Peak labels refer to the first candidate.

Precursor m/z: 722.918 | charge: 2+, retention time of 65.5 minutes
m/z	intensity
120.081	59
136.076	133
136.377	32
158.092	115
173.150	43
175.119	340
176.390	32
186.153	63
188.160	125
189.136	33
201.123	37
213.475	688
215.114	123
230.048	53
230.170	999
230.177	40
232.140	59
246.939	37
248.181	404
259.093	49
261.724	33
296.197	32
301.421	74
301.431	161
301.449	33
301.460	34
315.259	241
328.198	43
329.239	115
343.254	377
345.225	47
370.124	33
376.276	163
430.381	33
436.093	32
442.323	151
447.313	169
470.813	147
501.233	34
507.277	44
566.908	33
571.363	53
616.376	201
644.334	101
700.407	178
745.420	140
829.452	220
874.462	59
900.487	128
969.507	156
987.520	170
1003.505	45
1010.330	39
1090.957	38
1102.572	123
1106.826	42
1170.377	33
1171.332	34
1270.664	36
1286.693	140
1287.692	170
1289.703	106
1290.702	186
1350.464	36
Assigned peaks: 175.119 y1; 232.140 y2; 345.225 y3; 616.376 y6; 745.420 y7; 874.462 y8; 1003.505 y9; 1102.572 y10; 343.254 b1; 442.323 b2; 571.363 b3; 700.407 b4; 829.452 b5; 900.487 b6; 987.520 b7; 158.092 y1-NH3; 215.114 y2-NH3; 328.198 y3-NH3; 969.507 b7-H2O; 315.259 a1; 230.170 cleaved tag
Top hit: (tmt)-LVEEEASILGR
P(correct): 0.99
Modifications: a TMT 6/10/11-plex tag on the N-terminus; Chemical formula: C60[13C]4H110N15[15N]O21; Monoisotopic mass: 1443.8136 Da; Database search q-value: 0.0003; Protein match: Microtubule cross-linking factor 1 (Mtcl1, Q3UHU5); Observed mass: 1443.821 Da; Residues the ladder does not order: none

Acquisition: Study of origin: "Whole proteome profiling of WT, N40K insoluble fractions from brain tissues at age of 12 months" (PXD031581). Source organism: Mus musculus. The enzyme used for digestion was trypsin. Fragmentation by HCD; spectra measured on Q Exactive HF.